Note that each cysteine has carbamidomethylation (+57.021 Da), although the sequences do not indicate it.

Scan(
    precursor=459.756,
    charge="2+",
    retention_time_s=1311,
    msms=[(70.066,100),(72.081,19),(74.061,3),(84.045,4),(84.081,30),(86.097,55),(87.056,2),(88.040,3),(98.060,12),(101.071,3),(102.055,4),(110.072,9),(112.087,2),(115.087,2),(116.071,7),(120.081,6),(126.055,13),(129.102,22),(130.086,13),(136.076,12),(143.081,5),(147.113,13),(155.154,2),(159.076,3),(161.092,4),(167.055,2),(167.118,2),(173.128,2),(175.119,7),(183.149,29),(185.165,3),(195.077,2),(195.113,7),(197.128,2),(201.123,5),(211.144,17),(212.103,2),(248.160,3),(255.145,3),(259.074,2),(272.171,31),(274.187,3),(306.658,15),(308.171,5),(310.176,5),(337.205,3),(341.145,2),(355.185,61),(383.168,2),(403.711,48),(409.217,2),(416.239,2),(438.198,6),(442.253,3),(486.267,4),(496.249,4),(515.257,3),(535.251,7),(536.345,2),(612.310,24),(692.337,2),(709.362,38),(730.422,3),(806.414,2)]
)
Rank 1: STGHLIYK
Assignment confidence: probable
Modified residues: none; Chemical formula: C42H67N11O12; Calculated monoisotopic mass: 917.4971 Da; Bond coverage: 7 of 7
Peak assignments: 74.061: T immonium, 84.081: K-17 immonium, 86.097: L/I immonium, 110.072: H immonium, 129.102: y1-18, 130.086: y1-17, 136.076: Y immonium, 147.113: y1, 161.092: a2, 310.176: y2, 337.205: y5(2+), 383.168: b4, 416.239: y7(2+), 496.249: b5, 536.345: y4, 730.422: y6

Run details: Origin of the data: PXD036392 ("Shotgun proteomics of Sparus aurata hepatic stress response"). Species sampled: Sparus aurata. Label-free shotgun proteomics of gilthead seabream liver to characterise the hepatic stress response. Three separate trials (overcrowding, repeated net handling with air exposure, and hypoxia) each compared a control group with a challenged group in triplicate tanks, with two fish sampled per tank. Sample conditions: material: liver; trial: overcrowding; time: 54 days. Peptides were generated by digestion with trypsin. Data were collected on Q Exactive.